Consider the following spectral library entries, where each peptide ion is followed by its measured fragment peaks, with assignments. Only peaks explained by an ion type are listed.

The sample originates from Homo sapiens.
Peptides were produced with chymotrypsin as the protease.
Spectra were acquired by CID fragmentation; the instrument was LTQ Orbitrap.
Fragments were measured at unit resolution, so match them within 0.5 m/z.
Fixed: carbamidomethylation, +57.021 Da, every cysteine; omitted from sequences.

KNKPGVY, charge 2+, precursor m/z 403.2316
182.02 24 y1
226.17 15 b2-17
354.24 10 b3-17
435.26 25 y4
436.31 8 y4 isotope
563.37 20 y5
607.36 22 b6-17
624.42 10 b6
677.33 100 y6
678.30 32 y6 isotope
Certainty: 0.99

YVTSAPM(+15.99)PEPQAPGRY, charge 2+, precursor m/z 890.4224
492.26 62 y4
493.27 12 y4 isotope
504.17 10 b5-18
522.19 7 b5
563.27 15 y5
629.96 46 y11^2
665.56 9 y12^2
709.00 5 y13^2
748.37 4 b7-18
759.62 18 y14^2
766.31 6 b7
788.38 40 y7
789.51 17 y7 isotope
974.40 5 b9-18
992.33 9 b9
993.40 5 b9 isotope
1014.38 53 y9
1015.45 28 y9 isotope
1217.43 9 b11
1218.41 4 b11 isotope
1258.47 100 y11
1259.53 55 y11 isotope
1270.43 8 b12-18
1288.46 45 b12
1289.47 23 b12 isotope
1329.52 7 y12
Certainty: 0.98